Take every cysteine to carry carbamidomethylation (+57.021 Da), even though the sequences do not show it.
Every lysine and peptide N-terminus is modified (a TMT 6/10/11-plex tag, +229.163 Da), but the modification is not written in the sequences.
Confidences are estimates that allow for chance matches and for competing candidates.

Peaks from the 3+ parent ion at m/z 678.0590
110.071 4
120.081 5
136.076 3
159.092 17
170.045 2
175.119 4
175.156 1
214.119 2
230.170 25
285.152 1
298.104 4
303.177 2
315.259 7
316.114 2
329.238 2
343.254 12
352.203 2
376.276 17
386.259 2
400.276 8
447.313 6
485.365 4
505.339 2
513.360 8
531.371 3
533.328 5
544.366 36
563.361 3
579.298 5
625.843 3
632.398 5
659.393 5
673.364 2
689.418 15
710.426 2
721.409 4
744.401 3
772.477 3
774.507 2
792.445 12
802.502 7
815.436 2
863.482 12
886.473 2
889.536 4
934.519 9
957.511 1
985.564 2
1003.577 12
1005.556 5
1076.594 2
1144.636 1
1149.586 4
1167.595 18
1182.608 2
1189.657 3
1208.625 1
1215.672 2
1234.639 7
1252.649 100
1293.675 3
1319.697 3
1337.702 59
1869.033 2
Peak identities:
- y1 +K, 376.276
- y2 +A, 447.313
- y3 +P, 544.366
- y4 +D, 659.393
- y5 +L, 772.477
- b1 +V, 329.238
- b2 +G, 386.259
- b3 +F, 533.328
- b4 +V, 632.398
- b5 +G, 689.418
- b6 +I, 802.502
- b7 +S, 889.536
- b8 +N, 1003.577
- b9 +W, 1189.657
- b8-H2O, 985.564
- a6, 774.507
- imm(F), 120.081
- imm(W), 159.092
- intact tag, 230.170
Rank 1: VGFVGISNWALDPAK
Estimated probability: 99%
Not ruled out: n/a
Modified residues: only the fixed ones; Molecular formula: C90[13C]8H152N20[15N]2O24; Matched intensity: 33%; Backbone bonds with an ion: 14 of 14; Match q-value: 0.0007; Order not fixed by the main ion series: none

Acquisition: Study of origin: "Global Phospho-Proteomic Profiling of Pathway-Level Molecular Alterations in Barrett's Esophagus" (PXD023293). Sample from Homo sapiens. Experimental condition: material: esophageal biopsy; multiplexed: Barrett's esophagus, paired adjacent normal and non-Barrett's control biopsies. Proteolysis was carried out with trypsin. Tandem mass spectra were obtained on Q Exactive HF-X. Fragment m/z values are singly charged equivalents where a charge could be assigned, and as recorded otherwise.